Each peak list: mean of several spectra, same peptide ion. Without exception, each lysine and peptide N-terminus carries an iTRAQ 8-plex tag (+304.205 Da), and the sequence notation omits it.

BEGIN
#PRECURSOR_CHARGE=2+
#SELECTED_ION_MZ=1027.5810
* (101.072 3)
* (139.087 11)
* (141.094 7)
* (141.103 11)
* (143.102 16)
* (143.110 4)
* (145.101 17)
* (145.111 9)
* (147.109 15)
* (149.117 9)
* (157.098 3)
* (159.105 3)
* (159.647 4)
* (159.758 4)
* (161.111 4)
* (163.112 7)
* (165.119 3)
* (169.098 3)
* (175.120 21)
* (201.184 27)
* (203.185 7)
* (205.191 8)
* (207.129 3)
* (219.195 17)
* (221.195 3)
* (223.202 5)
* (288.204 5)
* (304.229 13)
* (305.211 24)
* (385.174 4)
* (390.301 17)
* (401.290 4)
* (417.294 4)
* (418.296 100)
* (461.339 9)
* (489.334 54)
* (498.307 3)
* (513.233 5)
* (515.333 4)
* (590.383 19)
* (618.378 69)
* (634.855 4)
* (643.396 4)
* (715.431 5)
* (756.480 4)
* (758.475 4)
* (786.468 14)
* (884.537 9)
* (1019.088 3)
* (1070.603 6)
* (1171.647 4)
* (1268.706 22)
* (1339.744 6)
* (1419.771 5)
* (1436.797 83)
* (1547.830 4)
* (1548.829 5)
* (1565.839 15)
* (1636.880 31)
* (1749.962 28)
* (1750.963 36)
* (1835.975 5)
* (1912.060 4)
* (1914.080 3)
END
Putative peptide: LAEPAPTGEQLQNILR [99%]
Modified residues: only the fixed ones
Intensity explained: 75%
Backbone bonds with an ion: 14 of 15
Species: Escherichia coli
Fragment annotation: 101.072 -> imm Q; 141.103 -> int PA-CO; 169.098 -> int PA; 175.120 -> y1; 288.204 -> y2; 305.211 -> intact tag; 385.174 -> int PTGE; 390.301 -> a1; 401.290 -> y3; 418.296 -> b1; 461.339 -> a2; 489.334 -> b2; 498.307 -> y4-NH3; 513.233 -> int PTGEQ; 515.333 -> y4; 590.383 -> a3; 618.378 -> b3; 634.855 -> y11²⁺; 643.396 -> y5; 715.431 -> b4; 756.480 -> y6; 758.475 -> a5; 786.468 -> b5; 884.537 -> y7; 1070.603 -> y9; 1171.647 -> y10; 1268.706 -> y11; 1339.744 -> y12; 1419.771 -> y13-NH3; 1436.797 -> y13; 1547.830 -> y14-H2O; 1548.829 -> y14-NH3; 1565.839 -> y14; 1636.880 -> y15; 1749.962 -> b14-NH3; 1750.963 -> b14-NH3 isotope

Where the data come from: Organism(s): Escherichia coli. Fragmented using HCD.